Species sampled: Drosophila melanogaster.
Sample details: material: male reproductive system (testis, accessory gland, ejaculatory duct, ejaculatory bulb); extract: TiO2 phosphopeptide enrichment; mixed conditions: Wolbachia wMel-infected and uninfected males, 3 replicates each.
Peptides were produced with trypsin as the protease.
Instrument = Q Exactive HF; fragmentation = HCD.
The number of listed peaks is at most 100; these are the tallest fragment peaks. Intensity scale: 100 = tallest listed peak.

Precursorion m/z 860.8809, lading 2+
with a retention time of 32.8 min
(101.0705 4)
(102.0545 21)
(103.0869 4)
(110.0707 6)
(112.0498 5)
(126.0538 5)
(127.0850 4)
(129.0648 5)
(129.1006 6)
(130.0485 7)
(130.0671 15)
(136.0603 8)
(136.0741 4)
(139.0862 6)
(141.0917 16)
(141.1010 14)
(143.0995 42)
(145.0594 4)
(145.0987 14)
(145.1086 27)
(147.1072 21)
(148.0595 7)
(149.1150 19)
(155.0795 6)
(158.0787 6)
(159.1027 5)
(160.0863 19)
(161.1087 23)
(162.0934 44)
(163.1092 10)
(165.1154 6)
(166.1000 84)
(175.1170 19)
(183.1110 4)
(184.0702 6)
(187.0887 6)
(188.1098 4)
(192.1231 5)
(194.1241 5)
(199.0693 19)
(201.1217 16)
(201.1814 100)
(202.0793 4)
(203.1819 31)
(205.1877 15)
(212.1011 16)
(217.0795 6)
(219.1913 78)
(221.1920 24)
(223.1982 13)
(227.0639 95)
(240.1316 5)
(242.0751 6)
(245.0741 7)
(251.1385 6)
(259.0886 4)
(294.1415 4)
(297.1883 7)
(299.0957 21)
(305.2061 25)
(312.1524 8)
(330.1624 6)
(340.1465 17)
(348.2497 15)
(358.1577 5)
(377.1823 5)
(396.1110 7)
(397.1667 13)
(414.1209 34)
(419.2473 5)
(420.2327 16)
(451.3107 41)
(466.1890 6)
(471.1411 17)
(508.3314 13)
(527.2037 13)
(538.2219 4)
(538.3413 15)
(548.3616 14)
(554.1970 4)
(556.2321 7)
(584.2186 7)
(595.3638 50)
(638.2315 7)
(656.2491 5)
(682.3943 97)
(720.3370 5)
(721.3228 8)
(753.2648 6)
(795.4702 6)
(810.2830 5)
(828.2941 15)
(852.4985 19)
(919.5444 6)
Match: [Acetyl]-S[Phospho]DLGSGDDGISGSK[iTRAQ8plex] (confidence 0.50); alternatively [Acetyl]-SDLGS[Phospho]GDDGISGSK[iTRAQ8plex] (confidence 0.50)
Labelled peaks, taking the likeliest candidate:
682.3943	y4
227.0639	b2-H3PO4
595.3638	y3
451.3107	y1
305.2061	tag ion
852.4985	y6
340.1465	b3-H3PO4
828.2941	b9-H3PO4
538.3413	y2
397.1667	b4-H3PO4
184.0702	internal GSG-H2O
795.4702	y5
656.2491	b7-H3PO4
202.0793	internal GSG